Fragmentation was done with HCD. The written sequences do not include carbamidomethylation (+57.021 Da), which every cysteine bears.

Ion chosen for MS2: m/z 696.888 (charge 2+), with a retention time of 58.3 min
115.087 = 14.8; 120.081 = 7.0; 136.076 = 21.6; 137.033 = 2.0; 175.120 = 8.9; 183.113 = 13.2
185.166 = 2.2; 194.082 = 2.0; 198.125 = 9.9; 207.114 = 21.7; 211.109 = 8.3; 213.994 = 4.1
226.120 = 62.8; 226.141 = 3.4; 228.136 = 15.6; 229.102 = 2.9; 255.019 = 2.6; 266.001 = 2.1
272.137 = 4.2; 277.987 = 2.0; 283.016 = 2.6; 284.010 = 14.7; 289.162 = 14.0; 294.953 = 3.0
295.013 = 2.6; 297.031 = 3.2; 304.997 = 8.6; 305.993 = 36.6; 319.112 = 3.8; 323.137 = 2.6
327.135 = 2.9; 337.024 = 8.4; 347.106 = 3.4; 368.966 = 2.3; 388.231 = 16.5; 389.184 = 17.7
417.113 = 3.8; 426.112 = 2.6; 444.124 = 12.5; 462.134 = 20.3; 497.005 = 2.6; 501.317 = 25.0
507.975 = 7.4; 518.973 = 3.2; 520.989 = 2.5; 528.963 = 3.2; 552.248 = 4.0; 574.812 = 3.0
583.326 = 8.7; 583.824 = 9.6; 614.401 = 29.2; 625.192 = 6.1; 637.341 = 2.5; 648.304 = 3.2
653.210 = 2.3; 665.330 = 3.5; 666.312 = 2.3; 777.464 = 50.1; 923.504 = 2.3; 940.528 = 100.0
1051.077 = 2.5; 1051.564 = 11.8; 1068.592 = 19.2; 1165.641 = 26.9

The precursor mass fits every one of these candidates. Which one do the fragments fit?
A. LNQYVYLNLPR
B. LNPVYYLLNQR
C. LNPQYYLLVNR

Which one? C, LNPQYYLLVNR.

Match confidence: very high, 99%
Explained peaks:
- 175.120: y(1)
- 289.162: y(2)
- 388.231: y(3)
- 501.317: y(4)
- 614.401: y(5)
- 777.464: y(6)
- 940.528: y(7)
- 1068.592: y(8)
- 1165.641: y(9)
- 583.326: y(9)^2+
- 228.136: b(2)
- 272.137: y(2)-17
- 923.504: y(7)-17
- 1051.564: y(8)-17
- 574.812: y(9)-17^2+
- 211.109: b(2)-17
- 198.125: internal-PQ-28
- 226.120: internal-PQ
- 327.135: internal-YY
- 389.184: internal-PQY
- 552.248: internal-PQYY
- 665.330: internal-PQYYL
- 136.076: Y immonium
- 583.824: y(9)^2+ 13C